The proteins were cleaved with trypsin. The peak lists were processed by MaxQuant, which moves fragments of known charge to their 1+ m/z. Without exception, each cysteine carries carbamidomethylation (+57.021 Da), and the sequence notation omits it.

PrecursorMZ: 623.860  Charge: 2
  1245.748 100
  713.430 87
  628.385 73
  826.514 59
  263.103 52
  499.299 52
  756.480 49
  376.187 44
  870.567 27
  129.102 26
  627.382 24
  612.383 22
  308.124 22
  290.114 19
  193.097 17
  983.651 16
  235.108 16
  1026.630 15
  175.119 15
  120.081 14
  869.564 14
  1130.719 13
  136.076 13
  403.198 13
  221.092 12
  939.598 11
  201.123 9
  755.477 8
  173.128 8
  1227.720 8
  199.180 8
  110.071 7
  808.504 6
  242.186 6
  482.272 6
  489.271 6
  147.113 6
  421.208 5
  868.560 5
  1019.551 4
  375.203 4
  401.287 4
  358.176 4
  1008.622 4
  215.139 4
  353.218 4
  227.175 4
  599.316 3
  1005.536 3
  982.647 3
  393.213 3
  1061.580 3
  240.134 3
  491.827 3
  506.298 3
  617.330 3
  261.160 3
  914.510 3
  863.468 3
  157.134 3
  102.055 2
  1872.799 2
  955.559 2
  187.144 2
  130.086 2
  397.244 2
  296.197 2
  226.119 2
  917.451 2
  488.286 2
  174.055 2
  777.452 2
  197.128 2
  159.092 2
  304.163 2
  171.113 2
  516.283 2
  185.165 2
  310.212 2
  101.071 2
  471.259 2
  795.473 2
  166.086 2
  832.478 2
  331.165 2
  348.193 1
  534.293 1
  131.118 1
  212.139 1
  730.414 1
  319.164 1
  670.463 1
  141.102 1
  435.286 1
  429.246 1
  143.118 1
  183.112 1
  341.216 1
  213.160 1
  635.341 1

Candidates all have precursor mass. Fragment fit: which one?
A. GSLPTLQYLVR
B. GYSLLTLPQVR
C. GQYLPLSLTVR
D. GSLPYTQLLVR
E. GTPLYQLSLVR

B, i.e. GYSLLTLPQVR. Tally of matched b and y ions: 1 for A, 12 for B, 1 for C, 1 for D and 1 for E.

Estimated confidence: very high
Peak labels:
175.119: y1
499.299: y4
612.383: y5
713.430: y6
826.514: y7
939.598: y8
1026.630: y9
221.092: b2
308.124: b3
421.208: b4
534.293: b5
635.341: b6
482.272: y4-NH3
808.504: y7-H2O
1008.622: y9-H2O
290.114: b3-H2O
403.198: b4-H2O
516.283: b5-H2O
617.330: b6-H2O
730.414: b7-H2O
193.097: a2
393.213: a4
506.298: a5
101.071: immonium Q
136.076: immonium Y